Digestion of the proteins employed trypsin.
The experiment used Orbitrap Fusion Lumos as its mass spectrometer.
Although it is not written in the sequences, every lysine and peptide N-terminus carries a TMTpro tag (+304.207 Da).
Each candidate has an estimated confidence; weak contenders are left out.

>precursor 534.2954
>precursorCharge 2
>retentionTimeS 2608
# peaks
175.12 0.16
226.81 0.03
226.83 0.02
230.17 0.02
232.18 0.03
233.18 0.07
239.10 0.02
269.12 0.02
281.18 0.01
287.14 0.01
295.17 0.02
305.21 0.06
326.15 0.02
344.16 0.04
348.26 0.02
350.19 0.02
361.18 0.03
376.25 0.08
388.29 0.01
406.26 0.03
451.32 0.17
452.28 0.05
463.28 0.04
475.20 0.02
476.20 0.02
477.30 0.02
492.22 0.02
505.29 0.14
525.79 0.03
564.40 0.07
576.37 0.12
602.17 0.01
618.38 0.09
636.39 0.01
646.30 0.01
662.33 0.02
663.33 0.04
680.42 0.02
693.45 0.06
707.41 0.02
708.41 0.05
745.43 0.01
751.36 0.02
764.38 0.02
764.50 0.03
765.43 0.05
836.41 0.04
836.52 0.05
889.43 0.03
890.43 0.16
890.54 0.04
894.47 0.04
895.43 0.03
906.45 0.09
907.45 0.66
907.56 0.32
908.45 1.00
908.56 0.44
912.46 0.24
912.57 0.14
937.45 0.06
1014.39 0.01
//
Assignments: y1 = 175.12, b3 = 576.37, cleaved tag = 305.21, y3-NH3 = 344.16, b2 = 463.28, b1 = 406.26, y3 = 361.18, b4 = 707.41, y4-NH3 = 475.20, y6 = 662.33, y4 = 492.22, y2-NH3 = 287.14
Putative peptide: TGLMGER
Reliability: good, 90%
PTMs: only the fixed ones; Precursor mass error: -0.3 ppm; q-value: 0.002; Measured neutral mass: 1066.576 Da